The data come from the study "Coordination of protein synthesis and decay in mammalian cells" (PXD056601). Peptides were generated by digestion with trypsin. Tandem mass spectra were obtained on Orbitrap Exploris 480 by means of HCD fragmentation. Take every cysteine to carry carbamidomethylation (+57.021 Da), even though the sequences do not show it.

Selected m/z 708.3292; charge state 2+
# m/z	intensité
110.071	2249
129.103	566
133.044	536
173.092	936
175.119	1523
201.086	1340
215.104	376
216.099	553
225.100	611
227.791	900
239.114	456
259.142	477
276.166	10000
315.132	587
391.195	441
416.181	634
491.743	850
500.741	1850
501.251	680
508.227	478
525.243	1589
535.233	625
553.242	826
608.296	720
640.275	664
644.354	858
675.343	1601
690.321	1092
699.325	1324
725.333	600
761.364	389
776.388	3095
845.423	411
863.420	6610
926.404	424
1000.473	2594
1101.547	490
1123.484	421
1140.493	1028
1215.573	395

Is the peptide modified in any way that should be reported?
None to report.

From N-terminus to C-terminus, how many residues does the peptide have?
Peptide length = 13 residues.

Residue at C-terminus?
R, arginine.

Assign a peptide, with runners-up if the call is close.
AENTHSTGQVDTR, probability 99%

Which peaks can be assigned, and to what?
110.071: immonium H | 173.092: a2 | 175.119: y1 | 201.086: b2 | 215.104: int VD | 216.099: int NT | 225.100: int HS | 239.114: int TH | 259.142: y2-NH3 | 276.166: y2 | 315.132: b3 | 391.195: y3 | 416.181: b4 | 491.743: y9-H2O++ | 500.741: y9++ | 525.243: a5 | 535.233: b5-H2O | 553.242: b5 | 608.296: y11++ | 640.275: b6 | 675.343: y6 | 699.325: precursor-H2O++ | 776.388: y7 | 845.423: y8-H2O | 863.420: y8 | 926.404: b9 | 1000.473: y9 | 1101.547: y10 | 1123.484: b11-NH3 | 1140.493: b11 | 1215.573: y11

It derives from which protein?
Ankyrin repeat and KH domain containing 1 (Ankhd1, E9PUR0), residues 198 to 210 (other genes whose proteins hold it: 1).

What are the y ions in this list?
y1, y2, y3, y6, y7, y8, y9, y10 and y11.

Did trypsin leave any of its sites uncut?
There are none.